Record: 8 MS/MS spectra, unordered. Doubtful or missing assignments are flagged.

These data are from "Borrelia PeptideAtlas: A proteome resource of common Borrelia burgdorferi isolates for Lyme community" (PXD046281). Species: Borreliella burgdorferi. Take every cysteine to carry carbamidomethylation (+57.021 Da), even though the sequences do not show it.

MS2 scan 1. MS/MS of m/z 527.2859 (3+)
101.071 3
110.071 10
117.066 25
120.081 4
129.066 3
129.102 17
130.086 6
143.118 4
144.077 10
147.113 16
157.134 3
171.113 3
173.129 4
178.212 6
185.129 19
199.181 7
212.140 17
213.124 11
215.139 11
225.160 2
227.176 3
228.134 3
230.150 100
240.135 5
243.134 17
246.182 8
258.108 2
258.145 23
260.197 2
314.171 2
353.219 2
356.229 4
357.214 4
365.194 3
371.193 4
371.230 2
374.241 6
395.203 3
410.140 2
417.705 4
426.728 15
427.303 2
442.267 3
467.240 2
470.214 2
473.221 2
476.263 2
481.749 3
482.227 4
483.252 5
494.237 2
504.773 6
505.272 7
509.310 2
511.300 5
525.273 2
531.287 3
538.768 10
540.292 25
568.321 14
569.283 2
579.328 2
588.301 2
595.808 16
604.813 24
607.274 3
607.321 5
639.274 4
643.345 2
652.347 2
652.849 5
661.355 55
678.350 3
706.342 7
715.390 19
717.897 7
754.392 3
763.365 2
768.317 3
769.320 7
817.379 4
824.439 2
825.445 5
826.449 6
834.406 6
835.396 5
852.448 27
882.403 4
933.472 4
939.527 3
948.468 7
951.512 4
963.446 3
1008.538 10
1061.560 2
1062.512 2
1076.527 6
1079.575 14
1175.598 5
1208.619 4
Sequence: EKIFFVN(deam)LSEPQK
Confidence in the match: fair
Alternatives: EKIFFVNLSEPQK with an M+1 precursor - speculative
The extra dalton could be deamidation or an isotope peak.
Peak identities (first sequence):
  147.11 y1+
  588.30 y5+
  258.15 b2+
  371.23 b3+
  1079.58 b9+
  540.29 b9++
  1208.62 b10+
  604.81 b10++
  129.10 y1-H2O+
  130.09 y1-NH3+
  483.25 y4-H2O+
  652.85 y11-H2O++
  240.14 b2-H2O+
  353.22 b3-H2O+
  1061.56 b9-H2O+
  531.29 b9-H2O++
  595.81 b10-H2O++
  230.15 a2+
  101.07 immonium Q
  120.08 immonium F

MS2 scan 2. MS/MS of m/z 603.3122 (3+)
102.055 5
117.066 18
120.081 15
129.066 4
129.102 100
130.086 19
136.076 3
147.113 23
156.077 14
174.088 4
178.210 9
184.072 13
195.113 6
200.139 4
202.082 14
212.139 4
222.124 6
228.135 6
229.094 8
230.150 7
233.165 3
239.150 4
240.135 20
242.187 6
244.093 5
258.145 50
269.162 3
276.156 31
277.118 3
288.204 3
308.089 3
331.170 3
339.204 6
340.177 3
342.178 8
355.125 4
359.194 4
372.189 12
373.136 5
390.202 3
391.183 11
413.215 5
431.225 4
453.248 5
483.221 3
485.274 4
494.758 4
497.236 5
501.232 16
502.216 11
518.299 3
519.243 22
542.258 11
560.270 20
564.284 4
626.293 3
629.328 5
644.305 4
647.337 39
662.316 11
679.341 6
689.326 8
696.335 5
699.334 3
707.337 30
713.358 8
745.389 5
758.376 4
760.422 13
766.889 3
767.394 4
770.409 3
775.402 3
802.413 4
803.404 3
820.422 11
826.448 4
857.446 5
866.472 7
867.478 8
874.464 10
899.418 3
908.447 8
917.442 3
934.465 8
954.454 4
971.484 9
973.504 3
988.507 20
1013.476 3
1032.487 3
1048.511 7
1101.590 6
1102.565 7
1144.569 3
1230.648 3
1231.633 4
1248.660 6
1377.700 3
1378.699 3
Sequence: none found

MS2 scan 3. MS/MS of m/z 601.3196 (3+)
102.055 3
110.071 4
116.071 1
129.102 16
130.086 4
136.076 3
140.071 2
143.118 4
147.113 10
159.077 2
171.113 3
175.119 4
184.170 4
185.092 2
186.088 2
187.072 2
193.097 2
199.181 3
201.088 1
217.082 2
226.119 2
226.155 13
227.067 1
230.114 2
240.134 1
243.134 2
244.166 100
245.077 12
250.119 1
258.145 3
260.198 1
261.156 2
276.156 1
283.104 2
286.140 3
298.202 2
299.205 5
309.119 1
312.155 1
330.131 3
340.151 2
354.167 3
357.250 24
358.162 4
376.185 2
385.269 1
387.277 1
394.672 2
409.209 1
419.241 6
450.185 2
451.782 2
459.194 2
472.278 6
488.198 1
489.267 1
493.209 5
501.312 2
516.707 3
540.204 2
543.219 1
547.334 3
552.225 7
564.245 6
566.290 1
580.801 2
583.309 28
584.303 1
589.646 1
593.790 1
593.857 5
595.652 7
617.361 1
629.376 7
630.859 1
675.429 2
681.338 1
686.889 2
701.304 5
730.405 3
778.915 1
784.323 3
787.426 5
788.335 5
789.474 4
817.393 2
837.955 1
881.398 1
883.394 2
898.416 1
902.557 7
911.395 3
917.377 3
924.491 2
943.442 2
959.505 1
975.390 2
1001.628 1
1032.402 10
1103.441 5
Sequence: no peptide assigned

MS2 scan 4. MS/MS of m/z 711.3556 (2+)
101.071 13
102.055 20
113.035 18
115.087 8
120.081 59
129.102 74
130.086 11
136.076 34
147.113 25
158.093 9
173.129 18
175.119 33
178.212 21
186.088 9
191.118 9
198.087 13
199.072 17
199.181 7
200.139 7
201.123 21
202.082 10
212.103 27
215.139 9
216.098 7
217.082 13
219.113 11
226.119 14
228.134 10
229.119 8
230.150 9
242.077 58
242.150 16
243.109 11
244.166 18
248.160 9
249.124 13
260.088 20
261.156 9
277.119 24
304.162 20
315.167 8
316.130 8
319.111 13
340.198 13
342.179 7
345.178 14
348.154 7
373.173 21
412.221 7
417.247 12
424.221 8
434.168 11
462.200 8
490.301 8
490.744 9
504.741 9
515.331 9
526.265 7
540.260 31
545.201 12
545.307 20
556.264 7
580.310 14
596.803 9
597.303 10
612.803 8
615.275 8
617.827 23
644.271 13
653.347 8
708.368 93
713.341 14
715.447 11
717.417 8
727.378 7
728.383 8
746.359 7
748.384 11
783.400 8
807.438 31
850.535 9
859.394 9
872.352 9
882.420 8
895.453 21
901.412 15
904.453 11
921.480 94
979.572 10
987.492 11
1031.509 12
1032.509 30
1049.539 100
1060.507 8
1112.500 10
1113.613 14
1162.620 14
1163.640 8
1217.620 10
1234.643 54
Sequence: (ac)-SEIQNVYQIER with an M+1 precursor
Confidence in the match: firm
Alternatives: none
Elemental formula: C61H97N17O22
Cleavages seen: 9 of 10
Peak identities:
  175.12 y1+
  304.16 y2+
  417.25 y3+
  545.31 y4+
  708.37 y5+
  807.44 y6+
  921.48 y7+
  1049.54 y8+
  1162.62 y9+
  713.34 b6+
  158.09 y1-NH3+
  904.45 y7-NH3+
  1032.51 y8-NH3+
  102.06 a1+
  342.18 internal QNV
  101.07 immonium Q
  136.08 immonium Y
  1163.64 y9+ isotope

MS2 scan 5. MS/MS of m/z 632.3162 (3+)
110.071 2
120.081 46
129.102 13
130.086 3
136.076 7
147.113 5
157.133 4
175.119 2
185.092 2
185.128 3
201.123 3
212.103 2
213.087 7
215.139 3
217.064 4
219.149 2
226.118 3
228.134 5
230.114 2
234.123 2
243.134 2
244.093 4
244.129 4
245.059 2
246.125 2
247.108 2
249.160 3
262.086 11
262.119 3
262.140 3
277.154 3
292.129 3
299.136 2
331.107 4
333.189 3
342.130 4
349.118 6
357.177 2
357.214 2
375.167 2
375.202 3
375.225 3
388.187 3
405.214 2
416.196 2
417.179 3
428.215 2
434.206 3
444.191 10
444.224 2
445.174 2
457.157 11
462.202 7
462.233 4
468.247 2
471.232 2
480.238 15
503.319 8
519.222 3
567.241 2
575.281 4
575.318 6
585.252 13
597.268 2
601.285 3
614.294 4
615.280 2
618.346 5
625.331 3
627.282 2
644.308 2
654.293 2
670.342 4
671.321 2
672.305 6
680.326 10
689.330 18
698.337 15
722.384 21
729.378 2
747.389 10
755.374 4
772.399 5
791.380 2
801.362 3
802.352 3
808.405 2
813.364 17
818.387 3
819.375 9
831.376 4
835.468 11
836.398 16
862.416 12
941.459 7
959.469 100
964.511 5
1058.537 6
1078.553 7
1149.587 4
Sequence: M(ox)NSILNFVPDEDKLDK with an M+1 precursor
Confidence in the match: firm
Alternatives: none
Elemental formula: C82H132N20O29S
Cleavages seen: 14 of 15
Peak identities:
  147.11 y1+
  262.14 y2+
  375.23 y3+
  503.32 y4+
  618.35 y5+
  747.39 y6+
  862.42 y7+
  959.47 y8+
  480.24 y8++
  1058.54 y9+
  262.09 b2+
  349.12 b3+
  462.20 b4+
  575.28 b5+
  689.33 b6+
  836.40 b7+
  129.10 y1-H2O+
  130.09 y1-NH3+
  244.13 y2-H2O+
  357.21 y3-H2O+
  729.38 y6-H2O+
  941.46 y8-H2O+
  471.23 y8-H2O++
  245.06 b2-NH3+
  331.11 b3-H2O+
  444.19 b4-H2O+
  445.17 b4-NH3+
  625.33 b6-CH4SO+
  671.32 b6-H2O+
  672.31 b6-NH3+
  772.40 b7-CH4SO+
  818.39 b7-H2O+
  819.38 b7-NH3+
  434.21 a4+
  808.41 a7+
  185.09 internal PD-CO
  201.12 internal SI
  213.09 internal PD
  228.13 internal LN
  234.12 internal NF-CO
  262.12 internal NF
  342.13 internal PDE
  375.20 internal LNF
  457.16 internal PDED
  585.25 internal PDEDK
  698.34 internal PDEDKL
  120.08 immonium F

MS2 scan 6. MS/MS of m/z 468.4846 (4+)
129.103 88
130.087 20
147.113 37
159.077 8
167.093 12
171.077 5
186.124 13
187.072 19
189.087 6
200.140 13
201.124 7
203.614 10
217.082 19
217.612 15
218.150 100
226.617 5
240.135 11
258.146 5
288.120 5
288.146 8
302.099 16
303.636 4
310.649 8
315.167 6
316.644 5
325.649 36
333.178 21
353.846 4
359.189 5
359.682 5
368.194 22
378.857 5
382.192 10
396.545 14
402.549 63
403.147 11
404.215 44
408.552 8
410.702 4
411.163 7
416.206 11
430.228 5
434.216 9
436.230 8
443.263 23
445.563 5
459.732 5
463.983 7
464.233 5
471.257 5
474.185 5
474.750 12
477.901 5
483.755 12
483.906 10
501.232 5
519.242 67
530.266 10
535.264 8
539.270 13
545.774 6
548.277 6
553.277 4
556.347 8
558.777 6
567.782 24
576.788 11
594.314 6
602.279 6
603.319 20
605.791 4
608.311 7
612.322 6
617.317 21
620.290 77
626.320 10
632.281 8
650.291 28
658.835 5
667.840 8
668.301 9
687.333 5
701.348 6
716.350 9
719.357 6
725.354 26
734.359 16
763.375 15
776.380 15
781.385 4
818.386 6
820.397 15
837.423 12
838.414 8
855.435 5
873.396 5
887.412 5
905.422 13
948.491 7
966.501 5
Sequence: no reliable match

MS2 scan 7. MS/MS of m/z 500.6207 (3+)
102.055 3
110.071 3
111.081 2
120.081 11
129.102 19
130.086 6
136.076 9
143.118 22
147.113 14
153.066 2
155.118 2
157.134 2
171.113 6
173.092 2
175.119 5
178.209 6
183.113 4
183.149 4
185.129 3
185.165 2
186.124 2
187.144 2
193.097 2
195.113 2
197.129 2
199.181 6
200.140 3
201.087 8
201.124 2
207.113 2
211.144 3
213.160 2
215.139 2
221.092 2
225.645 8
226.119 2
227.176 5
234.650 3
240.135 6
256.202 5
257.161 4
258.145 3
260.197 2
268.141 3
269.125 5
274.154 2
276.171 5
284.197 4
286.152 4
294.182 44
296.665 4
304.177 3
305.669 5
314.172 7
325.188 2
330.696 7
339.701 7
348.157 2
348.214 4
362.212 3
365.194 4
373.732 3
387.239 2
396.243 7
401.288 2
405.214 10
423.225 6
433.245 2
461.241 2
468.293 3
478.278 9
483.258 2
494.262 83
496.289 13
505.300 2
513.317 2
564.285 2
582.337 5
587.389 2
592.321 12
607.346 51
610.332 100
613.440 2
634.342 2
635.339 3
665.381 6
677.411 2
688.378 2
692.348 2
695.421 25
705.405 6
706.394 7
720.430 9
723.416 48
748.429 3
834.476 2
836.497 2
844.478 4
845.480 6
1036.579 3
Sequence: (ac)-KERPLNIIAEFK
Confidence in the match: good
Alternatives: none
Elemental formula: C69H114N18O19
Cleavages seen: 8 of 11
Peak identities:
  147.11 y1+
  294.18 y2+
  423.23 y3+
  494.26 y4+
  607.35 y5+
  304.18 y5++
  720.43 y6+
  834.48 y7+
  665.38 y11++
  171.11 b1+
  129.10 y1-H2O+
  130.09 y1-NH3+
  276.17 y2-H2O+
  405.21 y3-H2O+
  325.19 b5-NH3++
  143.12 a1+
  314.17 internal IAE
  348.16 internal AEF
  461.24 internal IAEF
  496.29 internal ERPL
  102.06 immonium E
  120.08 immonium F

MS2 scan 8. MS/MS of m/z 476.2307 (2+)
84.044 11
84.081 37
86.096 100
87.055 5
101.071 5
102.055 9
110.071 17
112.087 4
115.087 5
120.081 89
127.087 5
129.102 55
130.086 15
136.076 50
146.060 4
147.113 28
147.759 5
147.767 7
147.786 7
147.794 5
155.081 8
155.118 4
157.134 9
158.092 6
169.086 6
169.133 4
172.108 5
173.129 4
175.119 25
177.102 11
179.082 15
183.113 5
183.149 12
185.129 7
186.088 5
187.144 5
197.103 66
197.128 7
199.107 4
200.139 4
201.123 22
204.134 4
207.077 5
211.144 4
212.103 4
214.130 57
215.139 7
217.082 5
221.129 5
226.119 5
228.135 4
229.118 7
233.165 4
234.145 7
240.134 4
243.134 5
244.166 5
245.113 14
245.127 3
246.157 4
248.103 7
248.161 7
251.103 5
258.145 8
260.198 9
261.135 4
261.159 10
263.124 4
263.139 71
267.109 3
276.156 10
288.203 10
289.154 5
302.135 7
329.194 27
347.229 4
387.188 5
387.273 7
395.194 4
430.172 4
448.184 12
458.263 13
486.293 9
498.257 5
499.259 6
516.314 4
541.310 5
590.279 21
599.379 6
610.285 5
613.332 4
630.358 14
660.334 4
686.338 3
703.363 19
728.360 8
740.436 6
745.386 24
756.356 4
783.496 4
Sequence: (ac)-YDNEVIR with an M+1 precursor
Confidence in the match: good
Alternatives: none
Elemental formula: C41H63N11O15
Cleavages seen: 6 of 6
Peak identities:
  175.12 y1+
  288.20 y2+
  387.27 y3+
  516.31 y4+
  630.36 y5+
  745.39 y6+
  158.09 y1-NH3+
  613.33 y5-NH3+
  728.36 y6-NH3+
  84.04 immonium E-H2O
  86.10 immonium L/I
  87.06 immonium N
  102.06 immonium E
  112.09 immonium R-NH3
  136.08 immonium Y